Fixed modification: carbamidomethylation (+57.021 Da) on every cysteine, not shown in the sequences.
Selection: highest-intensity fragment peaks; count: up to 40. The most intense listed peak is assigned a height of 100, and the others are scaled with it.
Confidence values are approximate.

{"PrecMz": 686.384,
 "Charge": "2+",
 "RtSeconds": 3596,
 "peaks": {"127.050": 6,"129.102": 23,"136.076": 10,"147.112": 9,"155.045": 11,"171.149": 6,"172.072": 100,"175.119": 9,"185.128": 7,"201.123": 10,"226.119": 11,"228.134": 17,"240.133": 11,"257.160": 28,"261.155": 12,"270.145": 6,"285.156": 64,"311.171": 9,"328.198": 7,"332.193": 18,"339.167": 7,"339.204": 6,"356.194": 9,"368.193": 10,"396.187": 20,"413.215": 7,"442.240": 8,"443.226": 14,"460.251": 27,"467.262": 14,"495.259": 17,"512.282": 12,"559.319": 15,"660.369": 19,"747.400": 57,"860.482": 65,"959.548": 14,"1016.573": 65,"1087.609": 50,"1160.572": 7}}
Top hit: GNIAGVISTVQANK
Conf.: secure
Elemental formula: C58H102N18O20; Intensity explained: 87%; Backbone bonds with an ion: 12 of 13; Taxon: Solanum lycopersicum; Precursor neutral mass: 1370.753 Da; Order not fixed by the main ion series: G1-N2
Annotated peaks: {"147.11": "y1", "261.16": "y2", "332.19": "y3", "460.25": "y4", "559.32": "y5", "660.37": "y6", "747.40": "y7", "860.48": "y8", "959.55": "y9", "1016.57": "y10", "1087.61": "y11", "172.07": "b2", "285.16": "b3", "356.19": "b4", "413.22": "b5", "512.28": "b6", "129.10": "y1-H2O", "442.24": "y4-H2O", "443.23": "y4-NH3", "155.05": "b2-NH3", "339.17": "b4-NH3", "396.19": "b5-NH3", "495.26": "b6-NH3", "257.16": "a3", "328.20": "a4", "185.13": "int. IA", "201.12": "int. IS", "228.13": "int. NI"}

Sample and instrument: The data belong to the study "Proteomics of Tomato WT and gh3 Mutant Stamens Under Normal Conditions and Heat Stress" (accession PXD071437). The sample was prepared from Solanum lycopersicum. Conditions of this sample: strain: Micro-Tom; material: stamens from 10 mm floral buds. Cleavage enzyme: trypsin. Mass spectrometer: Q Exactive.